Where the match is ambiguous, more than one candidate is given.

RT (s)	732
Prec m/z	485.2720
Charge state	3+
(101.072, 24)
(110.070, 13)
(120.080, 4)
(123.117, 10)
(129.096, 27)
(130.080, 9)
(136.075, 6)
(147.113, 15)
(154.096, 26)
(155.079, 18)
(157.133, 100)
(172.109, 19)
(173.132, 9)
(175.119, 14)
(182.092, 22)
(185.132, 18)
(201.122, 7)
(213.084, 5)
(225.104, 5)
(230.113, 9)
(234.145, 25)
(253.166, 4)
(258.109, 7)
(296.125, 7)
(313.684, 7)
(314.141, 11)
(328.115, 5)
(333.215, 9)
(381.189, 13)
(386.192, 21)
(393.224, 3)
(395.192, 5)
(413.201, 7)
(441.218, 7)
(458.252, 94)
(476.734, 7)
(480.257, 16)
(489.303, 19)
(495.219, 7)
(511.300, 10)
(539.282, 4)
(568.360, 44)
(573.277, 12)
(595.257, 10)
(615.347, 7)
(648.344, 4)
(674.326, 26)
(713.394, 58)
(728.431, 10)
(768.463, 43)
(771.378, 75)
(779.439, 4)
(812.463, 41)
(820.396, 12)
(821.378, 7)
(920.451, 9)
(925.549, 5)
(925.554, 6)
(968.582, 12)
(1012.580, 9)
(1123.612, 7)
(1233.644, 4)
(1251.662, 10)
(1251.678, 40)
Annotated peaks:
101.072	imm. Q
110.070	imm. H
147.113	y1
157.133	a2
234.145	y2
313.684	y6 2+
333.215	y3
381.189	internal VSHG
393.224	internal HGVV
489.303	y5
713.394	y7
812.463	y8
925.549	y9
1012.580	y10
1123.612	y11-H2O
1251.662	y12-H2O
Rank 1: AIQESLVSHGVVSK
Confidence: almost certain
Mods: none
Elemental formula: C63H108N18O21
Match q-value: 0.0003
Neutral mass: 1452.794 Da
Residues whose order the peaks leave open: A1-E4, G10-V11

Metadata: For digestion, trypsin was used.